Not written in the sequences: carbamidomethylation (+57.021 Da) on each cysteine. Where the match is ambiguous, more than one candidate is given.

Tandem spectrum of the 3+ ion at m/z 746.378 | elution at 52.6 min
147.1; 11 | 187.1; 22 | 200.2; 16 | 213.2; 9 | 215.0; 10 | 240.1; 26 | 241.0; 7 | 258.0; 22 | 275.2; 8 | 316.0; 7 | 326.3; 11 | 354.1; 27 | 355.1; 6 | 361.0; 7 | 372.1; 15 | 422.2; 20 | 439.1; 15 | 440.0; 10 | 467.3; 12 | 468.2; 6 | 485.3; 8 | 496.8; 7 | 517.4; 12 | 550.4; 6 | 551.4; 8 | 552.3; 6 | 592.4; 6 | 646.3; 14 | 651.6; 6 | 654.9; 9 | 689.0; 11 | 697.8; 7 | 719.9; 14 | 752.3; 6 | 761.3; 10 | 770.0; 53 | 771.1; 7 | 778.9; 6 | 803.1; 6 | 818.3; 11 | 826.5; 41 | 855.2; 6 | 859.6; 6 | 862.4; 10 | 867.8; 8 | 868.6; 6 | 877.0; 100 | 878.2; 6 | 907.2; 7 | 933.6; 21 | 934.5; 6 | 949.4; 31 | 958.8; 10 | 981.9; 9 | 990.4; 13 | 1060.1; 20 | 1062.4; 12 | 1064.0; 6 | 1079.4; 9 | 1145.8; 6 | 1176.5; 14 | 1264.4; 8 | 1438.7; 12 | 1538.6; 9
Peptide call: EQNITITSSSNLSSEEIEKK, probability 99%
Calculated monoisotopic mass: 2236.1071 Da
Backbone bonds with an ion: 13 of 19
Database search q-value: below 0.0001
Protein's organism: Filifactor alocis
Neutral mass: 2236.112 Da
Order not shown by the fragments: E1-Q2, T7-S10, S14-E15, I17-E18
Fragment assignments: y16²⁺ 877.0, y14²⁺ 770.0, y15²⁺ 826.5, y8 949.4, b3-H2O 354.1, b2-H2O 240.1, b2 258.0, y17²⁺ 933.6, b3 372.1, y10 1176.5, y5 646.3, y18²⁺ 990.4, y9 1062.4, y4 517.4, y1 147.1, y7 862.4, y14-NH3²⁺ or y14-H2O²⁺ 761.3, y14 1538.6, b4 485.3, y15³⁺ 551.4, y2 275.2

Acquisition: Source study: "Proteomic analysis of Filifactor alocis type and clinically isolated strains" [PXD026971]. The origin of the sample is Filifactor alocis. Conditions of this sample: material: cells; medium: fastidious anaerobe agar; time: 3 days; extract: tryptic digest (PreOmics iST). The enzyme used for digestion was trypsin. Peptides were fragmented with HCD and the spectra were recorded on Orbitrap Fusion. MS2 resolution: low (0.5 m/z tolerance).